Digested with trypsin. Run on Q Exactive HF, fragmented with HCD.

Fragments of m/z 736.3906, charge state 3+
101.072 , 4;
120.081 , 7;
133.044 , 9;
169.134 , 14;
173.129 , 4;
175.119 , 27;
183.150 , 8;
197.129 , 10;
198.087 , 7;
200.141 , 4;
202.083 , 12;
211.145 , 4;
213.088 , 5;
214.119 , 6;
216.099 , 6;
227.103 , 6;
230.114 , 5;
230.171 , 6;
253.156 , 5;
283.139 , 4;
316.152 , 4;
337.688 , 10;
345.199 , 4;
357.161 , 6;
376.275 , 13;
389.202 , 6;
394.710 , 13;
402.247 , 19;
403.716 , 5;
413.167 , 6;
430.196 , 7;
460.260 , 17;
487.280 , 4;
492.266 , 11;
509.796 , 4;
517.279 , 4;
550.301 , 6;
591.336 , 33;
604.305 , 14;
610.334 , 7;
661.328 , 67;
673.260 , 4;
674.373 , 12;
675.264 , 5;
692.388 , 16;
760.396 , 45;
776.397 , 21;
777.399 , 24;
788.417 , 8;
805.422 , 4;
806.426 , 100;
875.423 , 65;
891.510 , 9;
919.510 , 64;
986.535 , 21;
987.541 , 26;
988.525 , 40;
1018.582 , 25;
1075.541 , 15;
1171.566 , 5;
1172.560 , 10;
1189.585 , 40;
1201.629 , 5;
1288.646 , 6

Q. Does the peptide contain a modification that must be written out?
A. Yes (a TMT 6/10/11-plex tag on the N-terminus).

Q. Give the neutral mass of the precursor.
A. From (m/z − 1.00728) × 3 we get 2206.150 Da.

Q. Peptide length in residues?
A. A total of 18 residues.

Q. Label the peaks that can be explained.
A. 175.119 y1, 402.247 y3, 517.279 y4, 604.305 y5, 661.328 y6, 760.396 y7, 875.423 y8, 1075.541 y10, 1189.585 y11, 1288.646 y12, 345.199 b1, 492.266 b2, 591.336 b3, 692.388 b4, 806.426 b5, 919.510 b6, 1018.582 b7, 1171.566 y11-H2O, 1172.560 y11-NH3, 674.373 b4-H2O, 788.417 b5-H2O, 891.510 a6, 198.087 internal-TN-H2O, 202.083 internal-NS, 214.119 internal-VN, 216.099 internal-TN, 316.152 internal-SLD, 430.196 internal-NSLD, 120.081 F immonium, 230.171 tag ion

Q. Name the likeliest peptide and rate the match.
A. [TMT6plex]-DFVTNLVNSLDVGSDNIR (0.99)